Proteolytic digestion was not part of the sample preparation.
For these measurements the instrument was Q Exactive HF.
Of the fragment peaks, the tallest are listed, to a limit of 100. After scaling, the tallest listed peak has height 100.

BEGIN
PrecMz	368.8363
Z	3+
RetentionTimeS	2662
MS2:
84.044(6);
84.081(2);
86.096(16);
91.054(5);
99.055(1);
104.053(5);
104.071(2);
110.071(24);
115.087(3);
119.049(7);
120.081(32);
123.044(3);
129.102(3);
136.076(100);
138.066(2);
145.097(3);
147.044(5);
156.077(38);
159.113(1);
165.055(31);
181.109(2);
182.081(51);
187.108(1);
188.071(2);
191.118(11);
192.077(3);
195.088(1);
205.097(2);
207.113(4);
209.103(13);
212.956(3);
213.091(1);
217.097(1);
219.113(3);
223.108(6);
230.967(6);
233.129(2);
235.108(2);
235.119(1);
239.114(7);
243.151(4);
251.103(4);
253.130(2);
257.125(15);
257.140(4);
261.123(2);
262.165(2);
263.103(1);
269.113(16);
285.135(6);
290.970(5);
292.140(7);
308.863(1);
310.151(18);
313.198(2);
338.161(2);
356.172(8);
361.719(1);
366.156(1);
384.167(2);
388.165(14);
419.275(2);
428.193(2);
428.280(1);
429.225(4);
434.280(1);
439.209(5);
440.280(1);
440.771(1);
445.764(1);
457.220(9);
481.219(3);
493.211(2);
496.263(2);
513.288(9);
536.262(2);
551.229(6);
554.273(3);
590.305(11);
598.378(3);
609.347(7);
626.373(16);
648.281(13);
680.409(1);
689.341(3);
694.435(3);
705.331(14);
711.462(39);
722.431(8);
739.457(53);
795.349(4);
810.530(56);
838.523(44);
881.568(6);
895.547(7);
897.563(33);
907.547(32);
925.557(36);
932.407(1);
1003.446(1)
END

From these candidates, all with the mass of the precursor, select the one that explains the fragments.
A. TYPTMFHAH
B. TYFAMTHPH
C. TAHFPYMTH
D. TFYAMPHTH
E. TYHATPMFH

TAHFPYMTH, labeled C.

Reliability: near certain
Ion assignments: 156.077: y1+, 257.125: y2+, 388.165: y3+, 551.229: y4+, 648.281: y5+, 795.349: y6+, 932.407: y7+, 1003.446: y8+, 310.151: b3+, 457.220: b4+, 554.273: b5+, 138.066: y1-H2O+, 239.114: y2-H2O+, 292.140: b3-H2O+, 439.209: b4-H2O+, 536.262: b5-H2O+, 145.097: a2+, 429.225: a4+, 356.172: AHF internal, 493.211: PYMT internal, 104.053: imm. M, 110.071: imm. H, 120.081: imm. F, 136.076: imm. Y